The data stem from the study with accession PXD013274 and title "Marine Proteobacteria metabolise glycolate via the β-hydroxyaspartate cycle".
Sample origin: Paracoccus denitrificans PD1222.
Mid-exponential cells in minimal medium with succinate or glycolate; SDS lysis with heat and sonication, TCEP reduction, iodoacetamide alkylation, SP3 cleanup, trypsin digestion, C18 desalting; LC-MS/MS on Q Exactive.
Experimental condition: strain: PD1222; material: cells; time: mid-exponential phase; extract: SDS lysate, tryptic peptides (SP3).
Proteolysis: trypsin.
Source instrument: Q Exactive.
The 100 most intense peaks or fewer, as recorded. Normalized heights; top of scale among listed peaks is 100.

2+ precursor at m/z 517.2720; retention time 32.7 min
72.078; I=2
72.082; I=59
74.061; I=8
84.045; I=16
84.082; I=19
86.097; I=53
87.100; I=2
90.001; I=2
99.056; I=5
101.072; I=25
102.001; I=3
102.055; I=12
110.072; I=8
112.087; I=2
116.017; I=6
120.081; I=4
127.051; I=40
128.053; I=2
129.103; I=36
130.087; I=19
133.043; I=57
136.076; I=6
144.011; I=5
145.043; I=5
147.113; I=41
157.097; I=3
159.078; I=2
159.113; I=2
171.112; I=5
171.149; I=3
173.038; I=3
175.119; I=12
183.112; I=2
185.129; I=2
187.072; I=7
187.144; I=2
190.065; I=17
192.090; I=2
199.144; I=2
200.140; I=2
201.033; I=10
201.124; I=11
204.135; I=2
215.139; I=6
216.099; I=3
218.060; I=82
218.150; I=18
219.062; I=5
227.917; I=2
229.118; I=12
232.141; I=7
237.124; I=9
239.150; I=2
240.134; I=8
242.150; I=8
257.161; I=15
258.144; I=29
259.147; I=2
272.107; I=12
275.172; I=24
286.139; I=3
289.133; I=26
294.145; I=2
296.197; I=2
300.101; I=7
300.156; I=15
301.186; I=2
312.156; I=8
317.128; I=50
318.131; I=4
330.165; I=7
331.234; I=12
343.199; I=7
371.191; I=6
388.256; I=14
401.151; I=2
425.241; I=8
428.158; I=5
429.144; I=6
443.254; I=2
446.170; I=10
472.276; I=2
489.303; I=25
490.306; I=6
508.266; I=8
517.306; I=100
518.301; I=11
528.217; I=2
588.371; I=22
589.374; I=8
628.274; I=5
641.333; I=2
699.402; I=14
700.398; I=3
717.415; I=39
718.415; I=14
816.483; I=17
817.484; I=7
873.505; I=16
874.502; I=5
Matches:
1. C[Carbamidomethyl]GVEVTLQK	99%
Modified residues: carbamidomethylation on C1 | Mass error: +2.0 ppm | Share of listed intensity explained: 70% | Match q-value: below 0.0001 | Residues the ladder does not order: none
Identified fragments: 147.113 (y1), 275.172 (y2), 388.256 (y3), 489.303 (y4), 588.371 (y5), 717.415 (y6), 816.483 (y7), 873.505 (y8), 218.060 (b2), 317.128 (b3), 446.170 (b4), 129.103 (y1-H2O), 130.087 (y1-NH3), 257.161 (y2-H2O), 258.144 (y2-NH3), 472.276 (y4-NH3), 699.402 (y6-H2O), 428.158 (b4-H2O), 628.274 (b6-H2O), 133.043 (a1), 190.065 (a2), 289.133 (a3), 508.266 (precursor-H2O²⁺), 157.097 (int. GV), 183.112 (int. VT-H2O), 187.144 (int. TL-CO), 201.124 (int. VT), 215.139 (int. TL), 229.118 (int. VE), 242.150 (int. LQ), 286.139 (int. GVE), 312.156 (int. EVT-H2O), 330.165 (int. EVT), 343.199 (int. TLQ), 72.082 (Imm-V), 74.061 (Imm-T), 84.045 (Imm-E-H2O), 84.082 (Imm-K-NH3), 86.097 (Imm-L/I), 101.072 (Imm-Q), 102.055 (Imm-E), 87.100 (Imm-L/I M+1), 219.062 (b2 M+1), 259.147 (y2-NH3 M+1), 318.131 (b3 M+1), 490.306 (y4 M+1), 589.374 (y5 M+1), 718.415 (y6 M+1), 817.484 (y7 M+1), 874.502 (y8 M+1)